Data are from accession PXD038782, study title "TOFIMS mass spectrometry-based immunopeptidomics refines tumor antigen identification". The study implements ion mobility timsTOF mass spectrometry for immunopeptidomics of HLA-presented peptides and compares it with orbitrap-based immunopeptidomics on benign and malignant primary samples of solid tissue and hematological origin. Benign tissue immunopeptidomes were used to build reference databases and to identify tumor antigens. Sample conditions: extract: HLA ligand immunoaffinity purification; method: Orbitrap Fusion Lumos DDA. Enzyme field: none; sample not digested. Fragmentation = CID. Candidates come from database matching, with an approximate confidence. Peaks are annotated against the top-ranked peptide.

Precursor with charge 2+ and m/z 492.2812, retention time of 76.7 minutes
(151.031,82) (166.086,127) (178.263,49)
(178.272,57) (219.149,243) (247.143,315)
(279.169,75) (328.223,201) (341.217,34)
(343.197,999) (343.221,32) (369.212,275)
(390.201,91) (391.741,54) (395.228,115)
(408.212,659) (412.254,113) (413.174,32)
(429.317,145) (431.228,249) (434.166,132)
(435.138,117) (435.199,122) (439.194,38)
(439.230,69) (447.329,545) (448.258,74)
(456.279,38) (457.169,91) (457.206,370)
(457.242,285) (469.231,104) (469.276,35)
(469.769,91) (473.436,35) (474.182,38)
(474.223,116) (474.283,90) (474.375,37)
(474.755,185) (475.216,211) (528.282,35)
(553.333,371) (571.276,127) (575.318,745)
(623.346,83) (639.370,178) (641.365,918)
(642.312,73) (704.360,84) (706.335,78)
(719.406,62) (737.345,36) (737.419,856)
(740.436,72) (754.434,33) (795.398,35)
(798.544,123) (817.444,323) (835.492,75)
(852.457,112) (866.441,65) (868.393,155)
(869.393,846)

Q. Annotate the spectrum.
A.
343.197,y3
456.279,y4
553.333,y5
737.419,y7
247.143,b2
431.228,b4
528.282,b5
641.365,b6
852.457,b8
719.406,y7-H2O
219.149,a2
395.228,internal PSPL

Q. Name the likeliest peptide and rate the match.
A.
#1 VFPSPLPNI [near certain, 99%]